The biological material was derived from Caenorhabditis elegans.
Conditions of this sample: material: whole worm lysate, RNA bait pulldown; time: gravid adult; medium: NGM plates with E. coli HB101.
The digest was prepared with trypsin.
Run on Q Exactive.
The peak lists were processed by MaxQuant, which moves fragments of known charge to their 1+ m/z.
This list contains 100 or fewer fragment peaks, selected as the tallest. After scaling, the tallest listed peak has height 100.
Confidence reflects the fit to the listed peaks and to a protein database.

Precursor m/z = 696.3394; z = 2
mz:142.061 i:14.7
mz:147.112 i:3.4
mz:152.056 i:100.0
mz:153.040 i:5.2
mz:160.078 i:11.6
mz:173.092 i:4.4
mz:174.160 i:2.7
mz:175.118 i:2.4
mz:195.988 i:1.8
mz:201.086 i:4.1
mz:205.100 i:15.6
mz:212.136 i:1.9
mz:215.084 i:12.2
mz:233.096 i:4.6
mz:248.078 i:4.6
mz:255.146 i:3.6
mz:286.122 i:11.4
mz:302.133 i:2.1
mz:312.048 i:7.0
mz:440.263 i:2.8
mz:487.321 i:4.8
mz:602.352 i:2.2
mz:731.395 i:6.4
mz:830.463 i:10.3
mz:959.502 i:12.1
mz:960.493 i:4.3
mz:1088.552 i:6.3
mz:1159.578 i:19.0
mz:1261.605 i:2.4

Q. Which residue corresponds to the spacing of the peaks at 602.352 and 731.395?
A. The interval measures 129.043 and matches glutamine (Q) with deamidation, residue mass 129.043.

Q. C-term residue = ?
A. K = lysine.

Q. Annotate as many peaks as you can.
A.
147.11  y1 +K
487.32  y4 +QIV
602.35  y5 +D
731.40  y6 +Q[Deamidated]
830.46  y7 +V
959.50  y8 +E
1088.55  y9 +E
1159.58  y10 +A
233.10  b2 +MT
215.08  b2-H2O
286.12  b3-H2O
205.10  a2
302.13  internal TAE

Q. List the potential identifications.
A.
#1 MTAEEVQ[Deamidated]DQIVK - 0.99